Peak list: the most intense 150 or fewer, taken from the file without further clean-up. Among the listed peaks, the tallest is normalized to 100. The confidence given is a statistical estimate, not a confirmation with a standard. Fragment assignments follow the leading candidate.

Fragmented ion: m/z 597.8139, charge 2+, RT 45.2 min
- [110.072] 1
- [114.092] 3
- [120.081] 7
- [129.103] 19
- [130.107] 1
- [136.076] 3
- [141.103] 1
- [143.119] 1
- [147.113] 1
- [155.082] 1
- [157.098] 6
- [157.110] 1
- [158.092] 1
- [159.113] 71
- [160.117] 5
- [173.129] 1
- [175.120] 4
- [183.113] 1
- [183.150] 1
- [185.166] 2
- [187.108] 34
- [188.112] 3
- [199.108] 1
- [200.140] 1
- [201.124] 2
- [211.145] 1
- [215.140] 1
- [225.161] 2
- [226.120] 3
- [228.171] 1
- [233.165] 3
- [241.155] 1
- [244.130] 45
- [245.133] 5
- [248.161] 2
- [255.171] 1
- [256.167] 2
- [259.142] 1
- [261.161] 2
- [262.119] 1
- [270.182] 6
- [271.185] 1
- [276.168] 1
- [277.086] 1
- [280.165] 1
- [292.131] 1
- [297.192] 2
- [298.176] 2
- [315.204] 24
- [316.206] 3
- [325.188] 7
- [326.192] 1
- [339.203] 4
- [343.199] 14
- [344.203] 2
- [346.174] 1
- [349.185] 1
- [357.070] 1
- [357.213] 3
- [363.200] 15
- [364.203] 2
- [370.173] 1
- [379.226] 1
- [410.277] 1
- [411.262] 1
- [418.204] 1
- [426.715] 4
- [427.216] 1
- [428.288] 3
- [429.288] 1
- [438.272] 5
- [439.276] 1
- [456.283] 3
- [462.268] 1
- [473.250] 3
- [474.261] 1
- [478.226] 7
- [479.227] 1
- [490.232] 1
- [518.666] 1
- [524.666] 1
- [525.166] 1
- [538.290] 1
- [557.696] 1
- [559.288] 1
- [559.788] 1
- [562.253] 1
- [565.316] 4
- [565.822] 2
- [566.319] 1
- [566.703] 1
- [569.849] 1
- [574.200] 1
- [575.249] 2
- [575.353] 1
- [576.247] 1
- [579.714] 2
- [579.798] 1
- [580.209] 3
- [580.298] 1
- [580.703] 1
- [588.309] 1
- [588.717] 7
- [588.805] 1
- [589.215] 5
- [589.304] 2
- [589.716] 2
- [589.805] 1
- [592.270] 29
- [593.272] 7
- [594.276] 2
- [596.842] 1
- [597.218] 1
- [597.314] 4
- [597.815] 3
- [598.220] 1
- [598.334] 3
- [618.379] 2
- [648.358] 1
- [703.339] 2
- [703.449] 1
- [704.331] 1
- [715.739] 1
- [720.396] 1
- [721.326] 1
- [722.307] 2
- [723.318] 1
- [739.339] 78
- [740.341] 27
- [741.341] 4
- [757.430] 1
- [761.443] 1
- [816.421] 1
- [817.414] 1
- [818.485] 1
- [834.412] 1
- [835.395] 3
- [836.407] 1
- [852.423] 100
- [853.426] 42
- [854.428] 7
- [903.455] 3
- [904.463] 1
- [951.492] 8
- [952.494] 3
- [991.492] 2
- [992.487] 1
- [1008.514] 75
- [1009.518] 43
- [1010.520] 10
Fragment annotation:
y1 175.120
y2 276.168
y3 363.200
y4 478.226
y5 592.270
y6 739.339
y6++ 370.173
y7 852.423
y7++ 426.715
y8 951.492
y9 1008.514
b2 187.108
b3 244.130
b4 343.199
b5 456.283
y1-H2O 157.110
y1-NH3 158.092
y2-NH3 259.142
y3-NH3 346.174
y5-NH3 575.249
y6-H2O 721.326
y6-NH3 722.307
y7-H2O 834.412
y7-NH3 835.395
y7-NH3++ 418.204
y9-NH3 991.492
b3-H2O 226.120
b4-H2O 325.188
b5-H2O 438.272
a2 159.113
a4 315.204
a5 428.288
parent-NH3++ 589.304
parent++ 597.815
VG-CO internal 129.103
VG internal 157.098
LF-CO internal 233.165
VGV internal 256.167
LF internal 261.161
FN internal 262.119
GVL internal 270.182
LFND internal 490.232
F immonium 120.081
VG-CO internal isotope 130.107
a2 isotope 160.117
b2 isotope 188.112
b3 isotope 245.133
GVL internal isotope 271.185
a4 isotope 316.206
b4-H2O isotope 326.192
b4 isotope 344.203
y3 isotope 364.203
y7++ isotope 427.216
a5 isotope 429.288
b5-H2O isotope 439.276
y4 isotope 479.227
y5-NH3 isotope 576.247
parent-NH3++ isotope 589.805
y5 isotope 593.272
y5 2nd isotope 594.276
y6 isotope 740.341
y6 2nd isotope 741.341
y7 isotope 853.426
y7 2nd isotope 854.428
y8 isotope 952.494
y9-NH3 isotope 992.487
y9 isotope 1009.518
y9 2nd isotope 1010.520
Suggested sequence: SVGVLFNDSTR
ID confidence: 99%
Modifications: none
Chemical formula: C51H83N15O18
Calculated mass: 1193.6041 Da
Precursor error: +7.7 ppm
Order taken from the database: S1-V2

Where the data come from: The sample derives from Homo sapiens. Tandem mass spectra were obtained by HCD.